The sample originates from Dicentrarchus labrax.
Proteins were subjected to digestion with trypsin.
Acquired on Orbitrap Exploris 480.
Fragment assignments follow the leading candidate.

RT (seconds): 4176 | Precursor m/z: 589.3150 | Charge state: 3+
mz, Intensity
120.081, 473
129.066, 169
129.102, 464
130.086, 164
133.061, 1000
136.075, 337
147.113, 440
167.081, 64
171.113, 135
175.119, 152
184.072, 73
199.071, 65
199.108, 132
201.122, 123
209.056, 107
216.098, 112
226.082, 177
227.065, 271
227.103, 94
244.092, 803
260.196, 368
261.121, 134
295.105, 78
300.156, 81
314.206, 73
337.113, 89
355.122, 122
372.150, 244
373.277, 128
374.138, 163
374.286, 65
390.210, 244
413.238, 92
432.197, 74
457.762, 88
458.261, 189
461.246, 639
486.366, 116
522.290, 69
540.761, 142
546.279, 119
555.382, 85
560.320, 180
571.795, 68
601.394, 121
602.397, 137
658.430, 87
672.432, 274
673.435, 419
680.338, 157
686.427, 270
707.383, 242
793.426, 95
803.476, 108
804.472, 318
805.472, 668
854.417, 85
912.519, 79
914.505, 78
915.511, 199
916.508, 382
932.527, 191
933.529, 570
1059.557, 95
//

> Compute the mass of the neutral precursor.
A neutral mass of 1764.923 Da follows from (m/z − 1.00728) × 3.

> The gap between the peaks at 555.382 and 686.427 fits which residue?
Observed difference: 131.045. Matching residue: methionine (M). Residue mass: 131.040.

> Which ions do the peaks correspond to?
F immonium = 120.081, y1+ = 175.119, y4+ = 390.210, y5+ = 461.246, y10++ = 540.761, b5+ = 555.382, y6+ = 560.320, a6+ = 658.430, b6+ = 686.427, y7+ = 707.383, y8+ = 854.417, b8+ = 912.519, b9+ = 1059.557

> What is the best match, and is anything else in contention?
KISLLMPEM[+15.9949]FVAGSAR
Estimated probability: 99%
Other candidates: none close
Likely interfering peptide: DQQMADLILK, charge 2, m/z 587.81; its peaks: y1+ = 147.113, b2+ = 244.092, y2+ = 260.196, b3+ = 372.150, y3+ = 373.277, y4+ = 486.366, y5+ = 601.394, y6+ = 672.432